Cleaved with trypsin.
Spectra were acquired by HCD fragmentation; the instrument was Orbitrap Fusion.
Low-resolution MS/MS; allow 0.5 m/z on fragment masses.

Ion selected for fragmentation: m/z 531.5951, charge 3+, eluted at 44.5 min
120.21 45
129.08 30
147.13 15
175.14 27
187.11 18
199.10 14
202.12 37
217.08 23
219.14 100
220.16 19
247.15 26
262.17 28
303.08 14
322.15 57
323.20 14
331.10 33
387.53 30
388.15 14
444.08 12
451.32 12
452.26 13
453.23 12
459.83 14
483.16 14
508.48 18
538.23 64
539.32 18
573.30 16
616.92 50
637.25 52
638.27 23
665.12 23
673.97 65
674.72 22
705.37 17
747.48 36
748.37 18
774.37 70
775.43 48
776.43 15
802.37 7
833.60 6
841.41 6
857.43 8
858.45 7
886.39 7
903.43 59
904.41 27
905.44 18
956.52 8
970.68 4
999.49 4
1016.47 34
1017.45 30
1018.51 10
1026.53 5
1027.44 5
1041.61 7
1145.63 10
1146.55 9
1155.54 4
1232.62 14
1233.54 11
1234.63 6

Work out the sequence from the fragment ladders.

Charge 3+ and m/z 531.5951 put the neutral mass of the precursor at 1591.763 Da.

y series, reading in from the C-terminus, initial value water plus a proton (19.018):
y1 175.14: +156.12 = R
y2 322.15: +147.01 = F
y3 451.32: +129.17 = E
y4 538.23: +86.91 = S
y5 637.25: +99.02 = V
y6 774.37: +137.12 = H
y7 903.43: +129.06 = E
y8 1016.47: +113.04 = L/I
y9 1145.63: +129.16 = E
y10 1232.62: +86.99 = S
MH+ - last y ion: 360.15 = residues left unassigned

Take a proton (1.007) as the start and read the b series from the N-terminus:
b2 247.15: +246.14 = a gap, perhaps D + M, or F + V, or M(+15.99) + V
b 956.52: +709.37 = residues left unassigned

The complement of y 1232.62 lies 114.01 from b 247.15: N

Combined: <gap 246.14>NSELEHVSEFR. These steps give only the mass of each gap. I and L are not distinguished.

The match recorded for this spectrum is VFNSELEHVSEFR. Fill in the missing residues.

Gap 246.14 -> VF (246.137)
Calculated mass 1591.763 Da; observed 1591.763 Da.

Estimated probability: 99%
Peak annotations:
Imm-F 120.21
y1 175.14
a2 219.14
b2 247.15
y2 322.15
y6²⁺ 387.53
y3 451.32
y7²⁺ 452.26
y4 538.23
y4 iso1 539.32
y9²⁺ 573.30
y10²⁺ 616.92
y5 637.25
y5 iso1 638.27
y11²⁺ 673.97
y12²⁺ 747.48
y6 774.37
b7-NH3 802.37
y7-NH3 886.39
y7 903.43
y7 iso1 904.41
b8 956.52
y8-NH3 999.49
y8 1016.47
y9 1145.63
y9 iso1 1146.55
y10 1232.62
y10 iso1 1233.54